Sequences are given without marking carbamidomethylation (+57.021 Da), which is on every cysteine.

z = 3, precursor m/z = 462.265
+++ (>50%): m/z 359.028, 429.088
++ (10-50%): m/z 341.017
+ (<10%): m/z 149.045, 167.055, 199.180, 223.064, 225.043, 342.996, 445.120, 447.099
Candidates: {"LLAAAEKVAAGEK[+114.0429]": 0.50, "LLAAAEK[+114.0429]VAAGEK": 0.10}
These differ only in where the modification sits.
Precursor neutral mass: 1383.773 Da
Annotated peaks, assuming the first: a_2 = 199.180

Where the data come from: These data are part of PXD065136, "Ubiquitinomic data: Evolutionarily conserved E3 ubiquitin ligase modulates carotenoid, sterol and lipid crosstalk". organism=Phaffia rhodozyma. Digestion enzyme: trypsin. Acquisition details: instrument Q Exactive HF-X, fragmentation HCD.